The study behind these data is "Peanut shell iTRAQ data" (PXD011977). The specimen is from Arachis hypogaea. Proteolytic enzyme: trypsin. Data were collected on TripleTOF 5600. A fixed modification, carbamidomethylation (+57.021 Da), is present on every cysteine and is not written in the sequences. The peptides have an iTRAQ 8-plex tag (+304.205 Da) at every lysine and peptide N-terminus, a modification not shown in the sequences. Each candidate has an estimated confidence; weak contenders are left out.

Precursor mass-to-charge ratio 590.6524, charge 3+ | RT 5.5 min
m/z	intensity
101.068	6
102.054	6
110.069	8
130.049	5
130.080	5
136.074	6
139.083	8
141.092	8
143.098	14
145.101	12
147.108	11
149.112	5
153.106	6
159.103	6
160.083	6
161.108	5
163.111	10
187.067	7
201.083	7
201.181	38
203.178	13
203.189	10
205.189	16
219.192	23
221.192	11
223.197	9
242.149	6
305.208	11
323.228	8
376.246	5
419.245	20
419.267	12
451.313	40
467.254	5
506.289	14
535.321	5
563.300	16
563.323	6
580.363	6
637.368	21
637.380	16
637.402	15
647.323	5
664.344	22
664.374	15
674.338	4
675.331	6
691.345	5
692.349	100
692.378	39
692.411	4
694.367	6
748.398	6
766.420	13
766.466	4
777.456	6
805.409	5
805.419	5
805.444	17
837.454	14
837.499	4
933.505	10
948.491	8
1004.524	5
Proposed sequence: NSGEIQAEGEK
Confidence in the match: 99%
Other candidates: none close
PTMs: only the fixed ones
Theoretical neutral mass: 1768.9417 Da
Explained intensity: 37%
Bond coverage: 9 of 10
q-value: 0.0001
Source protein: Low-temperature-induced 65 kDa protein (Ahy_A09g042483, A0A445BG34)
Protein positions: 662-672
Stretches of unproven order: N1-S2
Fragment ions: 102.054 [immonium E], 451.313 [y1], 506.289 [b2], 535.321 [a3], 563.300 [b3], 563.323 [y2-NH3], 580.363 [y2], 637.380 [y3], 674.338 [b4-H2O], 675.331 [b4-NH3], 692.349 [b4], 766.420 [y4], 805.444 [b5], 837.454 [y5], 933.505 [b6], 948.491 [y6-NH3], 1004.524 [b7]